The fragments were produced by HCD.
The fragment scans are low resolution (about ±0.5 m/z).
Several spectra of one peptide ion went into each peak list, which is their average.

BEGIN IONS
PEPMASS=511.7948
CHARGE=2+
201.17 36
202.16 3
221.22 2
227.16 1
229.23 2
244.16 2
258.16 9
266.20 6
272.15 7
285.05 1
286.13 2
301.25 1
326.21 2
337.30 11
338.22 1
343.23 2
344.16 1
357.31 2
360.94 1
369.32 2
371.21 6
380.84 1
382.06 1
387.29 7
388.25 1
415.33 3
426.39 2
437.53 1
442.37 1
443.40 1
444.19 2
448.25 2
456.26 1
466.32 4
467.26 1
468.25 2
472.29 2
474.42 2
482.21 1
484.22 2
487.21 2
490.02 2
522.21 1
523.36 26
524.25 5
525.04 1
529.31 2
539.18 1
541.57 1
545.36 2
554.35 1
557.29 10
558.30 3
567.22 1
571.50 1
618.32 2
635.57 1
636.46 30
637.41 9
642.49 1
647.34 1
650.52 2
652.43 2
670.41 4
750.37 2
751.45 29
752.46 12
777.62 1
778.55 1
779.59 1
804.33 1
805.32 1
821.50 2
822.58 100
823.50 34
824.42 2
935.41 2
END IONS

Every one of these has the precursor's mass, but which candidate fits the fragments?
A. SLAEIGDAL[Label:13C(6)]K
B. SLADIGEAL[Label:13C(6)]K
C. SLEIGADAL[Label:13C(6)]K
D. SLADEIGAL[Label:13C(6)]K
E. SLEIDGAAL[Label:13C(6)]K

(B)

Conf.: 0.99
Fragment assignments: 822.58 y8, 201.17 b2, 823.50 y8 isotope, 636.46 y6, 751.45 y7, 523.36 y5, 752.46 y7 isotope, 337.30 y3, 557.29 b6, 637.41 y6 isotope, 387.29 b4, 272.15 b3, 266.20 y2, 524.25 y5 isotope, 466.32 y4, 558.30 b6 isotope, 529.31 a6, 472.29 a5, 448.25 y4-H2O, 468.25 y9++, 388.25 b4 isotope, 467.26 y4 isotope